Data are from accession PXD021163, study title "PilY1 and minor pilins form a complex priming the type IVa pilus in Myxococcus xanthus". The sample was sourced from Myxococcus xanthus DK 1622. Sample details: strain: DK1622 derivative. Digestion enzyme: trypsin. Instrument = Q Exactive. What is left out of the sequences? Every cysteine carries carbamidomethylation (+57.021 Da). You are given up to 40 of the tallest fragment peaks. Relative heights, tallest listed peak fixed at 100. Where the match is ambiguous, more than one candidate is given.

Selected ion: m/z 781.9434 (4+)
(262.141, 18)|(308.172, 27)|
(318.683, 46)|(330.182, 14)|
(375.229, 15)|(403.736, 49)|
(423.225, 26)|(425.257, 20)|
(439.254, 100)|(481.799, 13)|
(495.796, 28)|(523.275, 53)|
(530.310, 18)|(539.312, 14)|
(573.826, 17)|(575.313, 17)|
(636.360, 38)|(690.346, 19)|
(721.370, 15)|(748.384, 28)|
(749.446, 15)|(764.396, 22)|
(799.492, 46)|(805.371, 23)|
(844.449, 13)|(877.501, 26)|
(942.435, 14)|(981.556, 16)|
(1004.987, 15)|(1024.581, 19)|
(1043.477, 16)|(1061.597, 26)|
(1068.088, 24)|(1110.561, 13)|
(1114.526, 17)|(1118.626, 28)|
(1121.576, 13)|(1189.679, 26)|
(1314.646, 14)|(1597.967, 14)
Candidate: TRQHLIGALSSFTDPVLVKQNLALVFEK [good]
Modified residues: none | Formula: C143H234N38O40 | Monoisotopic mass: 3123.7445 Da | Error: +0.0 ppm | Backbone bonds with an ion: 12 of 27 | Order taken from the database: T1-H4, S11-D14, P15-V16, L17-V18, Q20-V25, F26-K28
Marked peaks:
m/z 262.14: b4(2+)
m/z 318.68: b5(2+)
m/z 375.23: b6(2+)
m/z 403.74: b7(2+)
m/z 423.23: y3
m/z 439.25: b8(2+)
m/z 495.80: b9(2+)
m/z 523.28: b4
m/z 530.31: b10-18(2+)
m/z 539.31: b10(2+)
m/z 573.83: b11-18(2+)
m/z 575.31: b16(3+)
m/z 636.36: b5
m/z 749.45: b6
m/z 764.40: b14(2+)
m/z 799.49: y14(2+)
m/z 877.50: b8
m/z 1024.58: y18(2+)
m/z 1061.60: y9
m/z 1068.09: y19(2+)
m/z 1189.68: y10
m/z 1597.97: y14